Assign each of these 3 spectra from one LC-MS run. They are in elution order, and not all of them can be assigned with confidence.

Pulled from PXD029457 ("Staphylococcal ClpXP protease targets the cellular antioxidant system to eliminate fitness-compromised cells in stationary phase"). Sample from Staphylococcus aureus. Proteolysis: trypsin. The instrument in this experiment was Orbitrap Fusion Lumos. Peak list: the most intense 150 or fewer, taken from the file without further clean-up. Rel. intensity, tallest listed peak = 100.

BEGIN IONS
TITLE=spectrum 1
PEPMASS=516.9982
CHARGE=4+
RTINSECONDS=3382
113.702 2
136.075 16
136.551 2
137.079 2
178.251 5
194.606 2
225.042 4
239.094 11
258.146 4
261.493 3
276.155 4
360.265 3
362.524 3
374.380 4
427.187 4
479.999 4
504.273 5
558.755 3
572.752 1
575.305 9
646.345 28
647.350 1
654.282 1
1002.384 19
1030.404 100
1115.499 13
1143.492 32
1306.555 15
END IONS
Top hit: M(+15.99)HEAHPD(-18.01)VDIYIAALDEK, probability 15%; alternatively M(+15.99)HEAHPDVD(-18.01)IYIAALDEK, probability 15%; alternatively M(+15.99)HE(-18.01)AHPDVDIYIAALDEK, probability 10%; alternatively another sequence or form, probability 60%
Assignments (top candidate): 1030.404 b9 | 1143.492 b10 | 646.345 y6 | 136.075 Y immonium | 1306.555 b11 | 1115.499 a10 | 575.305 y5 | 504.273 y4 | 258.146 y2-H2O | 276.155 y2 | 137.079 Y immonium isotope | 647.350 y6 isotope

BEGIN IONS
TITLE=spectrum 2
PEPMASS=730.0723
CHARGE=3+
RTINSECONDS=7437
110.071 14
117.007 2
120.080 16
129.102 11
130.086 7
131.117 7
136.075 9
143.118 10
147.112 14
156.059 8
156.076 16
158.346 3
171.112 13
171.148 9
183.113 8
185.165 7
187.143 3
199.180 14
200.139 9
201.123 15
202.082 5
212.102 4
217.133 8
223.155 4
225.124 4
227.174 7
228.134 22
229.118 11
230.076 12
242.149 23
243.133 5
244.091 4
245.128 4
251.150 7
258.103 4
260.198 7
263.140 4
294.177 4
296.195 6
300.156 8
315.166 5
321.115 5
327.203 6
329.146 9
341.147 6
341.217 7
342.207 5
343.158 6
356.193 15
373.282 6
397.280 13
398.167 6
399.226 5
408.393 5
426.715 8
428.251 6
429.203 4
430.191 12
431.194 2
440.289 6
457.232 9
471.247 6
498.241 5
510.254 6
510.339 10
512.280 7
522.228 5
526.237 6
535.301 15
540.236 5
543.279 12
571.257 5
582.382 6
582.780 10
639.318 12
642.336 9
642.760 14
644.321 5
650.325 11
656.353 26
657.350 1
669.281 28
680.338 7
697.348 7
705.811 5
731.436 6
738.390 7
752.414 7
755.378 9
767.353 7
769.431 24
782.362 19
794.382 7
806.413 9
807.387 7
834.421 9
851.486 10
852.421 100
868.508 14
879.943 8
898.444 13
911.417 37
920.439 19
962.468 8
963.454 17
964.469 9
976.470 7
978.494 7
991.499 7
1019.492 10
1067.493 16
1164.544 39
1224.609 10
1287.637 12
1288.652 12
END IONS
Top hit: LLDSNLLVINIQPNEGVSLH, probability 99%
Modifications: none
Monoisotopic mass: 2187.1899 Da
Cleavages seen: 12 of 19
Assignments: 852.421 y8 | 656.353 b6 | 769.431 b7 | 228.134 y4^2+ | 963.454 y9-NH3 | 156.076 y1 | 356.193 y3 | 199.180 a2 | 868.508 b8 | 110.071 H immonium | 543.279 b5 | 430.191 int(LDSN) | 851.486 b8-NH3 | 755.378 y7 | 834.421 y8-H2O | 426.715 y8^2+ | 962.468 y9-H2O | 512.280 y5 | 227.174 b2 | 752.414 b7-NH3 | 341.217 int(NLL) | 251.150 y2-H2O | 398.167 int(PNEG) | 428.251 int(SNLL) | 440.289 int(NLLV) | 327.203 int(VIN) | 341.147 int(PNE) | 315.166 int(SNL) | 342.207 b3 | 431.194 int(LDSN) isotope

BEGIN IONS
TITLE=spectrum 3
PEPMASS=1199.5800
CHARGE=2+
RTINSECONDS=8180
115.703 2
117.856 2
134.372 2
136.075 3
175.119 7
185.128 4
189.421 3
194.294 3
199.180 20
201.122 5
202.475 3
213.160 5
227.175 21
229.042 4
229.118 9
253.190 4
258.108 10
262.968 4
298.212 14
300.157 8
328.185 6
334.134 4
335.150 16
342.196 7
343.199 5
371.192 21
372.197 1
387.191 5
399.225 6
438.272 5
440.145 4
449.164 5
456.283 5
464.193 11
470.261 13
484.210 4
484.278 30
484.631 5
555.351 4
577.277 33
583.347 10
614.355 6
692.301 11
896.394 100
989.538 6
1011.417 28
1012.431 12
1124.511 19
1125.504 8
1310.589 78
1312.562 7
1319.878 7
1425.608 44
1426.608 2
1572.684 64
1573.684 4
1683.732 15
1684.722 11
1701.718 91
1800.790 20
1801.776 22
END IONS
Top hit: LIAADLVEFDWLDGFDIEC(+57.02)R with an M+1 precursor, probability 99%
Modifications: carbamidomethylation on C19
Monoisotopic mass: 2396.1358 Da
Cleavages seen: 16 of 19
Taxon: Staphylococcus aureus
Assignments: 896.394 y7 | 1701.718 y13 | 1310.589 y10 | 1572.684 y12 | 1425.608 y11 | 577.277 y4 | 484.278 b5 | 1011.417 y8 | 227.175 b2 | 371.192 int(IAAD) | 199.180 a2 | 1800.790 y14 | 1124.511 y9 | 335.150 y2 | 1683.732 y13-H2O | 298.212 b3 | 692.301 y5 | 1684.722 y13-H2O isotope | 464.193 y3 | 258.108 int(AAD) | 229.118 int(DL) | 300.157 int(ADL) | 175.119 y1 | 328.185 int(DLV) | 399.225 int(ADLV) | 201.122 int(DL-CO) | 213.160 int(LV) | 456.283 a5 | 1573.684 y12 isotope | 185.128 int(IA) | 1426.608 y11 isotope | 372.197 int(IAAD) isotope